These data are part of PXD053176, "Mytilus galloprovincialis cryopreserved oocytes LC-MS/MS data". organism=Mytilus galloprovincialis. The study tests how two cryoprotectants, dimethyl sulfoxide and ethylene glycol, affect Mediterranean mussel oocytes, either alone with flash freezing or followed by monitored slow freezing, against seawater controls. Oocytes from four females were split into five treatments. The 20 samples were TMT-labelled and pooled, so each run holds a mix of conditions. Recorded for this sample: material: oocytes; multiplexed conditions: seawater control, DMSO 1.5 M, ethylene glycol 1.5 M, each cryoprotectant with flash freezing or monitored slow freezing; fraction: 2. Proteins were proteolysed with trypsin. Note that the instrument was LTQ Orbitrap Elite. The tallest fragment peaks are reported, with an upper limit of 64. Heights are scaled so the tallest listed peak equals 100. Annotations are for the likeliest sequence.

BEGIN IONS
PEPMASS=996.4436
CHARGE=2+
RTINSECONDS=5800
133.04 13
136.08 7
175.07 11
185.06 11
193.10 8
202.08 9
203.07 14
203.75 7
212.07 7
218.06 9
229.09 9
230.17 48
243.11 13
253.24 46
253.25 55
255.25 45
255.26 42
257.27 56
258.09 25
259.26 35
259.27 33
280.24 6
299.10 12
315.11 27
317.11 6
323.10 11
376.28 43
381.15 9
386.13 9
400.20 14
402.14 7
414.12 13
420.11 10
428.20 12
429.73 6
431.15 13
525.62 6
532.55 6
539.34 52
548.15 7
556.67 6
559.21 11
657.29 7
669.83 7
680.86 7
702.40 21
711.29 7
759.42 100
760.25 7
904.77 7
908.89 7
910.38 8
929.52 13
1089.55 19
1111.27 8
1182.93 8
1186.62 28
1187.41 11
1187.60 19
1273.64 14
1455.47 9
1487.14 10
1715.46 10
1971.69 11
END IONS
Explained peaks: y1+ +K[+229.1629] 376.28, y2+ +Y 539.34, y3+ +Y 702.40, y4+ +G 759.42, y6+ +GI 929.52, y7+ +C[+57.0215] 1089.55, y8+ +P 1186.62, y9+ +S 1273.64, b2+ +DS 203.07, b3+ +N 317.11, b4+ +N 431.15, b5+ +Q 559.21, b2-H2O+ 185.06, b3-H2O+ 299.10, b4-NH3+ 414.12, a2+ 175.07, int(PC[+57.0215]G) 315.11, int(SPC[+57.0215]G) 402.14, int(PC[+57.0215]GI) 428.20, Imm-C(cam) 133.04, Imm-Y 136.08, intact tag 230.17
What it could be:
1. DSNNQC[+57.0215]SPC[+57.0215]GIGYYK[+229.1629] | 0.99
Modified residues: carbamidomethylation on C6, carbamidomethylation on C9 and a TMT 6/10/11-plex tag on K15
Chemical formula: C80[13C]4H127N22[15N]O29S2
Theoretical neutral mass: 1990.8716 Da
Mass error: +0.5 ppm
Matched intensity: 44%
Residues the ladder does not order: D1-S2, G10-I11